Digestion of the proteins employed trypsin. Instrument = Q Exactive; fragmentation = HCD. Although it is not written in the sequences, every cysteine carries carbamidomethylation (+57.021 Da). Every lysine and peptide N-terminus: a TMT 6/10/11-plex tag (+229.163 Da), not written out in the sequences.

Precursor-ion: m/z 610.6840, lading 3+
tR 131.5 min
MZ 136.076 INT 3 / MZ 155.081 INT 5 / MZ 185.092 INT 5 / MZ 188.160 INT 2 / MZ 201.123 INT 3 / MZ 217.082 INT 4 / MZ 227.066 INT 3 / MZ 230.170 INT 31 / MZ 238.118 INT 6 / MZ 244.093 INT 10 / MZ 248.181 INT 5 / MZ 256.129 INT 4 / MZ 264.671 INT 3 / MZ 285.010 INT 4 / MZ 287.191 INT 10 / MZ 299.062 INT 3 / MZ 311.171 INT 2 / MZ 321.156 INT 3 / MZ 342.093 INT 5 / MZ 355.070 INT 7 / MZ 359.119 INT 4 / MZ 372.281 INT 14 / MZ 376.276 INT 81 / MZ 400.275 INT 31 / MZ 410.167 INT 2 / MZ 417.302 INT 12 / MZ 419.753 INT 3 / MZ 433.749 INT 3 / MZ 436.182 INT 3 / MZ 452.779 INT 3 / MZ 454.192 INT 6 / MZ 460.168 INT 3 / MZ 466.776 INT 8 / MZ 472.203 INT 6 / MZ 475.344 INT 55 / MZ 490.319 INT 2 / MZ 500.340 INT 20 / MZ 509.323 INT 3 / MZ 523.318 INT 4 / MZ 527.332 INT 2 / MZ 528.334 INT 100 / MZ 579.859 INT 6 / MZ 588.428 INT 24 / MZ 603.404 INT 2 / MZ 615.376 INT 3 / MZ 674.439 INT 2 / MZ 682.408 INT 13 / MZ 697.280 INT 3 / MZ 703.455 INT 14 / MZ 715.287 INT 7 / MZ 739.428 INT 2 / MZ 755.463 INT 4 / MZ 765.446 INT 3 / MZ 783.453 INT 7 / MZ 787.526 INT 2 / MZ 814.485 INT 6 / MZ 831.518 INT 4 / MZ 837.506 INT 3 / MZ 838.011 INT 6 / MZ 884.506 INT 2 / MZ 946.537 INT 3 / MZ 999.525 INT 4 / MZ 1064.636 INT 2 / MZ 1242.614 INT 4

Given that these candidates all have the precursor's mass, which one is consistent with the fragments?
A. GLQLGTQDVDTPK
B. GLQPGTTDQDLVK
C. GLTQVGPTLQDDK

Answer B: GLQPGTTDQDLVK.

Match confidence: confident, 99%
Peak assignments:
- b3, 528.334
- y1, 376.276
- y2, 475.344
- whole tag, 230.170
- b2, 400.275
- y3, 588.428
- a3, 500.340
- a2, 372.281
- y4, 703.455
- b5, 682.408
- b1, 287.191
- internal DQ, 244.093
- b6, 783.453
- internal PGT-H2O, 238.118
- y5-NH3, 814.485
- internal DQDL, 472.203
- internal PG, 155.081
- internal PGT, 256.129
- b8, 999.525
- a6, 755.463
- internal DQD, 359.119
- y5, 831.518
- internal TD, 217.082
- b10, 1242.614
- y6, 946.537
- b6-H2O, 765.446
- internal TDQD, 460.168
- b7, 884.506